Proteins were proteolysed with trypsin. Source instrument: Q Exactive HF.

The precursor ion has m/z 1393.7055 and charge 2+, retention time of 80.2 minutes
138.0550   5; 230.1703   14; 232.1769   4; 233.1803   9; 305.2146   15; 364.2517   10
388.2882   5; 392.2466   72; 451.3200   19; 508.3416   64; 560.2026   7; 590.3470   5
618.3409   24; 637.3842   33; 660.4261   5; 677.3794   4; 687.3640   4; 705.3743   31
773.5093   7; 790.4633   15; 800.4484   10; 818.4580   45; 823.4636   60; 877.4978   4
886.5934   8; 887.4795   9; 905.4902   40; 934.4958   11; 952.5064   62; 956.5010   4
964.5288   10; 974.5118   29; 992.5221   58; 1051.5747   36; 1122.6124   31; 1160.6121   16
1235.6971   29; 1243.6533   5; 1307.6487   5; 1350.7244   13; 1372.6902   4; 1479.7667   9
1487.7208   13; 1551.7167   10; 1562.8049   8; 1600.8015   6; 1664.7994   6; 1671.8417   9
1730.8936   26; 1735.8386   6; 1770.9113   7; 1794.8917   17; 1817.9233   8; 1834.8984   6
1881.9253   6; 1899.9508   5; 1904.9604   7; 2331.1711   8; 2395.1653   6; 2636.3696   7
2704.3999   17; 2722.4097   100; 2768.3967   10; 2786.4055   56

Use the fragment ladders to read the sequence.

With a charge of 2+, the precursor at m/z 1393.7055 amounts to 2785.396 Da as a neutral molecule.

y ions, from the C-terminus, starting at water plus a proton (19.018):
y1 451.3200: +432.3022 = K(+304.21)
y2 508.3416: +57.0216 = G
y3 637.3842: +129.0426 = E
y4 823.4636: +186.0794 = W
y5 952.5064: +129.0428 = E
y6 1051.5747: +99.0683 = V
y7 1122.6124: +71.0377 = A
y8 1235.6971: +113.0847 = L/I
y9 1350.7244: +115.0273 = D
y10 1479.7667: +129.0423 = E
y? 1794.8917: +315.1250 = a gap, perhaps E + W
y? 1881.9253: +87.0336 = S
y? 2395.1653: +513.2400 = an unassigned stretch
From: last y ion; to: whole peptide (MH+); difference: 391.24 = S with the terminal +304.21

b ions: N-terminus first, starting mass one proton (1.007):
b1 392.2466: +391.2393 = S with the terminal +304.21
b3 618.3409: +226.0943 = a gap, perhaps E + P
b4 705.3743: +87.0334 = S
b5 818.4580: +113.0837 = L/I
b6 905.4902: +87.0322 = S
b7 992.5221: +87.0319 = S
b9 1160.6121: +168.0900 = a gap, perhaps A + P
b10 1307.6487: +147.0366 = M(+15.99)
b12 1551.7167: +244.0680 = a gap, perhaps D + E
b13 1664.7994: +113.0827 = L/I
b14 1735.8386: +71.0392 = A
b15 1834.8984: +99.0598 = V

Putting the steps together: (tmtpro)-S<gap 226.0943>SLSS<gap 168.0900>M(ox)EDLAVEWEGK(tmtpro). This is not a full sequence. Leu and Ile weigh the same, so both are written L.

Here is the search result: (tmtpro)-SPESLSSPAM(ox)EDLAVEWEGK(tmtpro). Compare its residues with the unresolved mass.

PE accounts for the 226.0943 gap (calc. 226.095).
PA accounts for the 168.0900 gap (calc. 168.090).
The whole peptide comes to 2785.398 Da, against 2785.396 measured.

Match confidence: 99%
Fragment ions:
cleaved tag	305.2146
a1	364.2517
b1	392.2466
y1	451.3200
y2	508.3416
internal PAM(ox)ED	560.2026
a3	590.3470
b3	618.3409
y3	637.3842
a4	677.3794
b4-H2O	687.3640
b4	705.3743
a5	790.4633
b5-H2O	800.4484
b5	818.4580
y4	823.4636
a6	877.4978
b6-H2O	887.4795
b6	905.4902
y5-H2O	934.4958
y5	952.5064
a7	964.5288
b7-H2O	974.5118
b7	992.5221
y6	1051.5747
y7	1122.6124
b9	1160.6121
y8	1235.6971
b10-CH4SO	1243.6533
b10	1307.6487
y9	1350.7244
b11-CH4SO	1372.6902
y10	1479.7667
b12-CH4SO	1487.7208
b12	1551.7167
y11-CH4SO	1562.8049
b13-CH4SO	1600.8015
b13	1664.7994
b14-CH4SO	1671.8417
y13-CH4SO	1730.8936
b14	1735.8386
b15-CH4SO	1770.9113
y13	1794.8917
y14-CH4SO	1817.9233
b15	1834.8984
y14	1881.9253
b16-CH4SO	1899.9508
y15-CH4SO	1904.9604
y19-CH4SO	2331.1711
y19	2395.1653
precursor	2786.4055